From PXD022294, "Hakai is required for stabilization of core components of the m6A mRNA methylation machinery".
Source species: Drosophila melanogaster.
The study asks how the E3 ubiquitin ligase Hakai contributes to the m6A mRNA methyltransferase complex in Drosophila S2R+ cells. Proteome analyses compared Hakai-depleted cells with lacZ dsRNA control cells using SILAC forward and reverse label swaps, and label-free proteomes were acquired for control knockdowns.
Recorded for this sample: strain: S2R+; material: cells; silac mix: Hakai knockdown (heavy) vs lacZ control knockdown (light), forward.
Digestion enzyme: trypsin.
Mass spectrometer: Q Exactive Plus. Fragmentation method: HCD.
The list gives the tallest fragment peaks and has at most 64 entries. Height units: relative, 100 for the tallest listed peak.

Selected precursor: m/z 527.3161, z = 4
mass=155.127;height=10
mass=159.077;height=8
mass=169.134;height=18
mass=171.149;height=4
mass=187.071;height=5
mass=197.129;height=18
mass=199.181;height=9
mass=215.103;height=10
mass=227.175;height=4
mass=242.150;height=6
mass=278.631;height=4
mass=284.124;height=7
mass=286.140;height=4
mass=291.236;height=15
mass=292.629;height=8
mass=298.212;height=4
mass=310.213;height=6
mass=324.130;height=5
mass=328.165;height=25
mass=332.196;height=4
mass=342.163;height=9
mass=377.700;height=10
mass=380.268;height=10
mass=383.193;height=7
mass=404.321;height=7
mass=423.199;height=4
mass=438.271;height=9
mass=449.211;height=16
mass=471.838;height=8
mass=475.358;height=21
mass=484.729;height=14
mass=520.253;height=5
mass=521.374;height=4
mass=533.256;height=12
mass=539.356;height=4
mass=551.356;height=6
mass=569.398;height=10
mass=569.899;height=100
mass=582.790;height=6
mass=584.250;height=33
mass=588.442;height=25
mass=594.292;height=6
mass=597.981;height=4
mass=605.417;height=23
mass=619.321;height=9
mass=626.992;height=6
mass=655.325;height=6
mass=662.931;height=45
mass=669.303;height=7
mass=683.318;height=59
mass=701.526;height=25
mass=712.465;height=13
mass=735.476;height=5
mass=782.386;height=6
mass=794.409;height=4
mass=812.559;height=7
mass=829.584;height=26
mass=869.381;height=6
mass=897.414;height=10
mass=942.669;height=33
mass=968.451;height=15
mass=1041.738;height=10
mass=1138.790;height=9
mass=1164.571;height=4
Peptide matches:
#1 IM(+15.99)HGEVVDAPVLQILAIK(+8.01)K(+8.01) [98%]
Formula: C83[13C]12H164N20[15N]4O26S | Monoisotopic mass: 2105.2253 Da | Intensity explained: 86% | Bond coverage: 14 of 18 | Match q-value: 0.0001 | Source protein: Replication protein A 70 kDa DNA-binding subunit (RPA1, Q24492) | Location: 14-32 | Neutral mass: 2105.235 Da | Order not shown by the fragments: I1-E5
Explained peaks: 155.127 y1, 291.236 y2, 404.321 y3, 475.358 y4, 588.442 y5, 701.526 y6, 829.584 y7, 942.669 y8, 471.838 y8^2+, 1041.738 y9, 521.374 y9^2+, 1138.790 y10, 569.899 y10^2+, 380.268 y10^3+, 605.417 y11^2+, 662.931 y12^2+, 712.465 y13^2+, 584.250 b5, 292.629 b5^2+, 683.318 b6, 342.163 b6^2+, 782.386 b7, 897.414 b8, 449.211 b8^2+, 968.451 b9, 484.729 b9^2+, 533.256 b10^2+, 1164.571 b11, 582.790 b11^2+, 812.559 y7-17, 197.129 b2-64, 520.253 b5-64, 619.321 b6-64, 655.325 a6, 159.077 internal GE-28, 187.071 internal GE, 199.181 internal IL-28, 215.103 internal VD, 227.175 internal IL, 242.150 internal LQ, 284.124 internal DAP, 286.140 internal GEV, 298.212 internal ILA, 310.213 internal PVL, 324.130 internal HGE, 383.193 internal VDAP, 423.199 internal HGEV, 438.271 internal PVLQ, 551.356 internal PVLQI